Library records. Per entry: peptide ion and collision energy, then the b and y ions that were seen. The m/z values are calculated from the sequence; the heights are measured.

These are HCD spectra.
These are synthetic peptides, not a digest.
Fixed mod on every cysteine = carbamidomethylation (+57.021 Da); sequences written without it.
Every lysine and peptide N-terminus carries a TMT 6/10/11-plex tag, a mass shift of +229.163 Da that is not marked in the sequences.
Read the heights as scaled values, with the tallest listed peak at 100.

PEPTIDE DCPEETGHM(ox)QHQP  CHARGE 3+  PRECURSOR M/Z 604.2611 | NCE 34
116.071 53 y1
244.129 5 y2
345.197 24 b1
381.188 4 y3
397.174 6 y6^2
505.228 100 b2
578.251 36 b8^2
602.281 5 b3
651.768 30 b9^2
715.798 68 b10^2
731.323 49 b4
784.327 49 b11^2
793.341 9 y6
848.356 8 b12^2
850.362 5 y7
860.366 41 b5
961.413 13 b6
1018.435 25 b7
1155.494 7 b8

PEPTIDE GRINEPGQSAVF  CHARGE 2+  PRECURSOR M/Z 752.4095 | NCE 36
166.086 8 y1
265.155 7 y2
287.192 2 b1
443.293 4 b2
448.761 5 b6^2
477.272 8 b7^2
541.301 54 b8^2
584.817 100 b9^2
620.336 89 b10^2
669.870 27 b11^2
705.357 6 y7
799.462 22 b5
896.515 2 b6
953.537 11 b7
1081.595 11 b8
1168.627 9 b9
1239.664 16 b10

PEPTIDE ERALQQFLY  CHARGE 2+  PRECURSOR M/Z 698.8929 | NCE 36
182.081 8 y1
295.165 8 y2
350.221 4 b4^2
359.213 3 b1
414.250 21 b5^2
478.280 100 b6^2
515.314 4 b2
551.814 62 b7^2
586.351 6 b3
608.356 19 b8^2
827.494 17 b5
955.552 22 b6
1038.573 2 y8
1102.621 10 b7
1215.705 1 b8

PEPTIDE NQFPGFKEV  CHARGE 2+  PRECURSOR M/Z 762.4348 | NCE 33
344.213 26 b1
453.268 3 y6^2
472.272 52 b2
604.387 10 y3
619.340 70 b3
639.374 23 b7^2
703.895 44 b8^2
751.455 5 y4
773.414 3 b5
808.477 7 y5
905.529 100 y6
920.483 5 b6
1052.598 21 y7
1180.656 7 y8

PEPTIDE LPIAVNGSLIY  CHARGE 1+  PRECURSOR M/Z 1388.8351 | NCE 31
343.254 87 b1
440.307 13 b2
553.391 49 b3
624.428 100 b4
723.497 69 b5
837.540 43 b6
894.561 23 b7
981.593 65 b8
1046.588 11 y10
1094.677 71 b9
1207.761 62 b10

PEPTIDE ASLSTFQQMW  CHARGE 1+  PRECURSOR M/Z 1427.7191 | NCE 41
205.097 5 y1
301.207 56 b1
388.239 100 b2
501.323 59 b3
588.355 75 b4
689.403 34 b5
836.472 10 b6
964.530 6 b7

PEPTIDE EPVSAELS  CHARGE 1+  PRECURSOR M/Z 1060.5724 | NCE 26
359.213 67 b1
456.266 7 b2
555.334 36 b3
642.366 26 b4
702.367 50 y7
713.403 37 b5
842.446 95 b6
955.530 100 b7

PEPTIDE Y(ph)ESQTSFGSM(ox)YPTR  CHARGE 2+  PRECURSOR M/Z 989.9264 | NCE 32
175.119 54 y1
276.167 5 y2
373.219 100 y3
473.200 57 b1
536.283 46 y4
602.242 67 b2
683.318 11 y5
689.274 24 b3
770.350 8 y6
817.333 40 b4
827.372 25 y7
974.440 19 y8
1005.413 10 b6
1061.472 21 y9
1152.481 14 b7
1162.520 19 y10
1209.503 17 b8
1290.578 6 y11
1296.535 6 b9
1377.610 18 y12
1506.653 13 y13
1606.633 13 b11
1804.734 6 b13

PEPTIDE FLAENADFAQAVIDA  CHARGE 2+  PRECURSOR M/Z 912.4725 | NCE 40
205.082 4 y2
377.239 16 b1
490.323 26 b2
561.360 40 b3
690.402 36 b4
804.445 28 b5
875.482 12 b6
990.509 100 b7
1137.578 13 b8
1208.615 10 b9
1336.673 2 b10

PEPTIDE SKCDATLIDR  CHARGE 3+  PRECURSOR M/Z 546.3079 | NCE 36
175.119 100 y1
290.146 4 y2
317.202 4 b1
337.734 5 b2^2
403.230 3 y3
417.749 4 b3^2
475.263 90 b4^2
510.781 13 b5^2
516.314 7 y4
561.305 51 b6^2
617.362 9 y5
617.847 48 b7^2
660.861 7 y9^2
674.389 14 b8^2
688.399 42 y6
731.902 81 b9^2
803.426 4 y7
949.518 1 b4
963.456 5 y8
1121.603 2 b6

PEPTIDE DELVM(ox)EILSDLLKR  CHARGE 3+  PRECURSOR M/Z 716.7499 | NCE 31
175.119 17 y1
323.234 2 y3^2
345.197 13 b1
379.776 100 y4^2
437.290 6 y5^2
474.240 16 b2
480.806 4 y6^2
532.377 2 y2
537.348 5 y7^2
587.324 12 b3
593.890 28 y8^2
645.461 3 y3
658.411 40 y9^2
686.392 33 b4
731.929 4 y10^2
758.545 4 y4
781.463 4 y11^2
833.428 5 b5
838.005 8 y12^2
873.572 4 y5
902.526 9 y13^2
960.604 16 y6
962.470 21 b6
987.565 19 b13^2
1073.688 11 y7
1075.554 7 b7
1186.772 3 y8
1188.638 2 b8
1390.697 17 b10

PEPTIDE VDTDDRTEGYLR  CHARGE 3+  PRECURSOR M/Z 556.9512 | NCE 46
175.119 100 y1
288.203 14 y2
329.239 21 b1
444.266 50 b2
447.743 24 y7^2
451.266 4 y3
466.238 4 b6^2
505.257 20 y8^2
508.288 42 y4
545.313 10 b3
581.283 9 b8^2
609.794 9 b9^2
613.294 3 y10^2
637.330 26 y5
660.340 35 b4
738.378 29 y6
775.367 17 b5

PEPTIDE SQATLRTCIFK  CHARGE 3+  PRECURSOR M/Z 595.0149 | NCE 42
262.176 1 y2^2
317.202 36 b1
376.276 86 y1
443.769 14 b6^2
445.261 41 b2
494.293 2 b7^2
516.298 48 b3
523.344 100 y2
527.307 3 y6^2
574.308 13 b8^2
583.849 4 y7^2
617.346 63 b4
630.850 5 b9^2
634.373 5 y8^2
636.428 25 y3
669.892 8 y9^2
704.384 5 b10^2
730.430 21 b5
733.921 7 y10^2
796.459 18 y4
897.507 18 y5

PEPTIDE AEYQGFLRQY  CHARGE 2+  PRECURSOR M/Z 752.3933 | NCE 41
182.081 10 y1
301.207 52 b1
310.140 9 y2
430.250 100 b2
466.241 11 y3
579.325 8 y4
593.313 52 b3
597.827 15 b8^2
661.856 2 b9^2
721.372 43 b4
726.393 4 y5
778.393 94 b5
783.415 15 y6
911.473 16 y7
925.462 38 b6
1038.546 12 b7
1074.537 21 y8
1203.579 9 y9